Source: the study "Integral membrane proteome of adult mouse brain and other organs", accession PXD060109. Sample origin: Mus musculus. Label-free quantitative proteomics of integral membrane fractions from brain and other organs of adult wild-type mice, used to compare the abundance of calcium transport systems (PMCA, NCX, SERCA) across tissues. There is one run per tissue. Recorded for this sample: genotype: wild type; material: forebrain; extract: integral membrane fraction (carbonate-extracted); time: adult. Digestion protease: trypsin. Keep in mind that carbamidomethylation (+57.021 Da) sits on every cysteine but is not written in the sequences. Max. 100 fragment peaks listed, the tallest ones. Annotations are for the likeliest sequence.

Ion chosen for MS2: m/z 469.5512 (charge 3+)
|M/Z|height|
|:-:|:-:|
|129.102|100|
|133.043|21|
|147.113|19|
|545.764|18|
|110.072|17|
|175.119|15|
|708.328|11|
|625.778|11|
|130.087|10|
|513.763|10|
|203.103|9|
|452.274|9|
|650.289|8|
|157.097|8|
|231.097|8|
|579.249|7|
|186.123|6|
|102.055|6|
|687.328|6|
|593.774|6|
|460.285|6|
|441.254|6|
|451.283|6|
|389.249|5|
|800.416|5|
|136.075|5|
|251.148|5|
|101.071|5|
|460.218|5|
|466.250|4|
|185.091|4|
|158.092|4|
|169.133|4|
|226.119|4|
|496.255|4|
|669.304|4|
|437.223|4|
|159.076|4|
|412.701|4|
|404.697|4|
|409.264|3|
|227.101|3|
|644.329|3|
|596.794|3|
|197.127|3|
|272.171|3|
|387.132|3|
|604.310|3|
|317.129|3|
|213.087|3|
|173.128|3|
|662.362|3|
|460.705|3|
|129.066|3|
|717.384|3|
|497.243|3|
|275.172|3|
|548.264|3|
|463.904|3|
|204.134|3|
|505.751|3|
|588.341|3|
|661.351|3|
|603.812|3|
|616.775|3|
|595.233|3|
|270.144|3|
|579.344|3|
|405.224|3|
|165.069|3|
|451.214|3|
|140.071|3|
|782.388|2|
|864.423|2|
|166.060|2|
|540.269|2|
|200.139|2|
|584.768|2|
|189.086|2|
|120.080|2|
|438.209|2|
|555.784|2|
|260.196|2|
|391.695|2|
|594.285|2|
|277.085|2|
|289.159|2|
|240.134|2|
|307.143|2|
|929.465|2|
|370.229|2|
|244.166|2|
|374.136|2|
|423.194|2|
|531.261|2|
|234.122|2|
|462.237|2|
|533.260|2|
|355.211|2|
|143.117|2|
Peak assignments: 147.113 y1; 389.249 y4; 460.285 y5; 588.341 y6; 717.384 y7; 864.423 y8; 497.243 y9++; 545.764 y10++; 625.778 y11++; 157.097 b2; 317.129 b3; 130.087 y1-NH3; 929.465 y9-CH4SO; 513.763 y10-CH4SO++; 593.774 y11-CH4SO++; 616.775 y11-H2O++; 129.102 a2; 374.136 int. PEM(+15.99); 387.132 int. CPE; 101.071 Imm-Q; 102.055 Imm-E; 133.043 Imm-C(cam)
First choice: GVCPEM(+15.99)EQAGGKK
Match confidence: very strong
Mods: oxidation on M6
Molecular formula: C56H95N17O21S2
Monoisotopic mass: 1405.6330 Da
Matched intensity: 45%
Cleavages seen: 9 of 12
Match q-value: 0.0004
Source protein: Metabotropic glutamate receptor 7 (Grm7, Q68ED2)
Species: Mus musculus
Residues the ladder does not order: G1-V2, G10-K12